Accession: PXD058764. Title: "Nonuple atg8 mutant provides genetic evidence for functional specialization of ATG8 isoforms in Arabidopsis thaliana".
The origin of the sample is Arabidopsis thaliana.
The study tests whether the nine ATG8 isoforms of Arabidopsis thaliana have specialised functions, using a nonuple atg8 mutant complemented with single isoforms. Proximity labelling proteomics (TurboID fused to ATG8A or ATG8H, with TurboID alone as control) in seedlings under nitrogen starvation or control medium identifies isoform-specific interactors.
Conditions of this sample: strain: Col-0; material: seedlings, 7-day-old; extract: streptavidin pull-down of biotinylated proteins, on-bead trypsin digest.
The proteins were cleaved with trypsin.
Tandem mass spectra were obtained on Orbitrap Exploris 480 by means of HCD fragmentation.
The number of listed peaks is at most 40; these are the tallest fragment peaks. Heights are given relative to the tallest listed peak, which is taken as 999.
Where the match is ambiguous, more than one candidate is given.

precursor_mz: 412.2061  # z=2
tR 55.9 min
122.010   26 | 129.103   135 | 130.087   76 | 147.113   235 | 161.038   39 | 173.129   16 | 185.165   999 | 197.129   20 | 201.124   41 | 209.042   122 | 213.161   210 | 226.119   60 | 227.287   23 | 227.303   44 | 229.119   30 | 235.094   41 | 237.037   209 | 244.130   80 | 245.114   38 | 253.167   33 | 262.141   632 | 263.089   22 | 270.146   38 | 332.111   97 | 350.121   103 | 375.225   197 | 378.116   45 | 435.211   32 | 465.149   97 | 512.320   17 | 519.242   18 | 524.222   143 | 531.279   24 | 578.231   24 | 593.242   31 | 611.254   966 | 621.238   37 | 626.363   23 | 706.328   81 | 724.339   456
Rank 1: VLSC[+45.9877]IDK
Match probability: 0.99
Mods: methylthio (MMTS) blocking on C4
Molecular formula: C34H62N8O11S2
Theoretical neutral mass: 822.3979 Da
Bond coverage: 6 of 6
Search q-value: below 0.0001
Measured neutral mass: 822.398 Da
Peak assignments:
129.103,y1-H2O
130.087,y1-NH3
147.113,y1
173.129,LS-CO internal
185.165,a2
201.124,LS internal
209.042,SC[+45.9877]-CO internal
213.161,b2
229.119,ID internal
235.094,C[+45.9877]I-CO internal
237.037,SC[+45.9877] internal
244.130,y2-H2O
245.114,y2-NH3
262.141,y2
263.089,C[+45.9877]I internal
332.111,LSC[+45.9877]-H2O internal
350.121,LSC[+45.9877] internal
375.225,y3
378.116,C[+45.9877]ID internal
465.149,SC[+45.9877]ID internal
524.222,y4
593.242,y5-H2O
611.254,y5
706.328,y6-H2O
724.339,y6